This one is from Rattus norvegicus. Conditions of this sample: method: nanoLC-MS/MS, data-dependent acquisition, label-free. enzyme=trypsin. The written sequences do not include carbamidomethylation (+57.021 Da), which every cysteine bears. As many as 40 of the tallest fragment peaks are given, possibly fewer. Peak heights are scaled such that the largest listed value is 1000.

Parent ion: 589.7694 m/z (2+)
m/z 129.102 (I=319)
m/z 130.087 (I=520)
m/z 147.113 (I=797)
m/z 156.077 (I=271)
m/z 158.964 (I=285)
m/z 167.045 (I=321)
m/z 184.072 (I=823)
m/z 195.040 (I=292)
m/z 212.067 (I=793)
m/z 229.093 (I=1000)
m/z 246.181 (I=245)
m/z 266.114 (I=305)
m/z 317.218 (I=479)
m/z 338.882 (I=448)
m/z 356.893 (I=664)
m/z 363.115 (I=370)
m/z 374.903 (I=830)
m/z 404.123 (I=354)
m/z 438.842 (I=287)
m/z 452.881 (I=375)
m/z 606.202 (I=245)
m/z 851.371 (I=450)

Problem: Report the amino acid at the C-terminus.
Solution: Lysine, written K.

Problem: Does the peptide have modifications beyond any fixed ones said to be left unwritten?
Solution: No.

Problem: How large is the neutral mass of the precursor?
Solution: Computed: 1177.524 Da. Method: (m/z − 1.00728) × 2.

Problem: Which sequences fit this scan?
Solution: NNVDQCMAVK
Confidence: firm, 99%

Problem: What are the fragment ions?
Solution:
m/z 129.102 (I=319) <y1-H2O>
m/z 130.087 (I=520) <y1-NH3>
m/z 147.113 (I=797) <y1>
m/z 156.077 (I=271) <n/a>
m/z 158.964 (I=285) <n/a>
m/z 167.045 (I=321) <n/a>
m/z 184.072 (I=823) <n/a>
m/z 195.040 (I=292) <n/a>
m/z 212.067 (I=793) <b2-NH3>
m/z 229.093 (I=1000) <b2>
m/z 246.181 (I=245) <y2>
m/z 266.114 (I=305) <n/a>
m/z 317.218 (I=479) <y3>
m/z 338.882 (I=448) <n/a>
m/z 356.893 (I=664) <n/a>
m/z 363.115 (I=370) <internal CMA>
m/z 374.903 (I=830) <n/a>
m/z 404.123 (I=354) <internal DQC>
m/z 438.842 (I=287) <n/a>
m/z 452.881 (I=375) <n/a>
m/z 606.202 (I=245) <n/a>
m/z 851.371 (I=450) <y7>

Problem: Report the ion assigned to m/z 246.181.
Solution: The peak at m/z 246.181 belongs to y2, i.e. the last 2 residues (VK), charge 1+.